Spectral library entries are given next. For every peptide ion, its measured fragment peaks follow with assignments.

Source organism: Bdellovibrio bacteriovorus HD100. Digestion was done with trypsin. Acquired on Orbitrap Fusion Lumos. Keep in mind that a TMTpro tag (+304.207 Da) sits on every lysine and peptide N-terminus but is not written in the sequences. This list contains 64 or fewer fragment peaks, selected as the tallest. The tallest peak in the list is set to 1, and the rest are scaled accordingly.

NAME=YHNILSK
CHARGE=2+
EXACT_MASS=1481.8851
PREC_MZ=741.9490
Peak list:
200.428 (0.08)
226.811 (0.38)
226.827 (1.00)
230.170 (0.12)
233.181 (0.13)
305.214 (0.22) "whole tag"
323.225 (0.13)
373.217 (0.13)
415.886 (0.10)
419.303 (0.10)
440.283 (0.14) "a1"
451.322 (0.22) "y1"
468.276 (0.46) "b1"
477.031 (0.13)
538.353 (0.24) "y2"
605.335 (0.32) "b2"
627.276 (0.10)
651.438 (0.33) "y3"
719.375 (0.44) "b3"
724.462 (0.13)
725.397 (0.08)
745.351 (0.12)
764.524 (0.11) "y4"
804.474 (0.22) "a4"
832.461 (0.21) "b4"
878.567 (0.35) "y5"
912.763 (0.11)
945.550 (0.30) "b5"
1015.625 (0.29) "y6"
1304.726 (0.20)
1321.756 (0.60)
1322.753 (0.75)
1326.773 (0.31)
1327.776 (0.32)
Assignment confidence: 99%

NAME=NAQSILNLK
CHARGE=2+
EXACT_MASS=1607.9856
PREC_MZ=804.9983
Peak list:
226.813 (0.32)
226.829 (0.36)
230.169 (0.18)
232.176 (0.05)
233.180 (0.07)
305.214 (0.27) "whole tag"
323.224 (0.08)
382.208 (0.04)
388.287 (0.17)
391.262 (0.05) "a1"
418.297 (0.08)
419.255 (0.42) "b1"
451.318 (1.00) "y1"
462.298 (0.14) "a2"
490.293 (0.25) "b2"
507.317 (0.04)
539.310 (0.04)
564.402 (0.37) "y2"
590.355 (0.11) "a3"
602.420 (0.06)
618.351 (0.44) "b3"
620.382 (0.04)
626.340 (0.05)
677.387 (0.07) "a4"
678.445 (0.44) "y3"
687.367 (0.08) "b4-H2O"
705.383 (0.61) "b4"
744.437 (0.18)
745.299 (0.05)
790.469 (0.17) "a5"
791.528 (0.45) "y4"
795.991 (0.08) "prec-H2O 2+"
796.484 (0.35) "prec-NH3 2+"
800.454 (0.18) "b5-H2O"
801.446 (0.07) "b5-NH3"
818.466 (0.54) "b5"
830.515 (0.04)
849.983 (0.07)
859.697 (0.04)
903.552 (0.05) "a6"
904.610 (0.14) "y5"
906.522 (0.05)
926.492 (0.05)
931.550 (0.55) "b6"
991.641 (0.29) "y6"
1000.571 (0.05)
1017.594 (0.05) "a7"
1045.592 (0.45) "b7"
1102.672 (0.05) "y7-NH3"
1119.701 (0.12) "y7"
1130.682 (0.06) "a8"
1143.654 (0.04)
1158.679 (0.34) "b8"
1176.680 (0.07)
1190.738 (0.13) "y8"
1304.783 (0.11)
1362.780 (0.04)
1376.816 (0.11)
1379.826 (0.10)
1430.837 (0.21)
1435.850 (0.12)
1447.854 (0.94)
1452.869 (0.38)
1453.870 (0.46)
Assignment confidence: 99%